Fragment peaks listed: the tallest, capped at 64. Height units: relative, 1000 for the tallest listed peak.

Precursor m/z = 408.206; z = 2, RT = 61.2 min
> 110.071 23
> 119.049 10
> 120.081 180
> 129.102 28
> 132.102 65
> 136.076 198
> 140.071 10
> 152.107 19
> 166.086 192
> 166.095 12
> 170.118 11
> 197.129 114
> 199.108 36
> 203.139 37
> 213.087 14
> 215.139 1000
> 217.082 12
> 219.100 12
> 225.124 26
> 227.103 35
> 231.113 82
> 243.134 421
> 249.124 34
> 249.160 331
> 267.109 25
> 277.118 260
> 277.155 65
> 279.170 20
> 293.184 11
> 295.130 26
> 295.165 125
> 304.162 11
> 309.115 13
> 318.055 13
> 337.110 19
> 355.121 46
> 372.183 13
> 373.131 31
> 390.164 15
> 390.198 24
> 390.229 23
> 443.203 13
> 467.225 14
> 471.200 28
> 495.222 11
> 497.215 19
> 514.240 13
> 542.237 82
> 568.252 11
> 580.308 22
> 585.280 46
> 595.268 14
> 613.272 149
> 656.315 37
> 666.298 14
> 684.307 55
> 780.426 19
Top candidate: HEGFAAAL
Match confidence: 55%
Alternatives: HGFEAAAL, 40%
More than one peptide fits the precursor and some of the fragments.
Marked peaks (top candidate):
120.081 → imm. F
613.272 → b6
542.237 → b5
132.102 → y1
684.307 → b7
585.280 → a6
203.139 → y2
656.315 → a7
471.200 → b4
267.109 → b2
110.071 → imm. H
595.268 → b6-18
666.298 → b7-18
514.240 → a5
443.203 → a4

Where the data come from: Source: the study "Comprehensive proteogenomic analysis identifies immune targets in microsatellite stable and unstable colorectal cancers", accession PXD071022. This one is from Homo sapiens. Frozen tumour tissue was homogenised and lysed in CHAPS. MHC I complexes were immunoprecipitated with W6/32, eluted with acid and peptides desalted on C18 stage tips. Runs used a nanoLC Aurora 25 cm C18 column with a 106 min gradient on an Orbitrap Ascend in DDA mode. Experimental condition: material: primary tumor tissue (large intestine); clinical group: colorectal adenocarcinoma; extract: HLA class I peptides (W6/32 immunoprecipitation). There was no protease digestion in this experiment. Acquired on Orbitrap Ascend.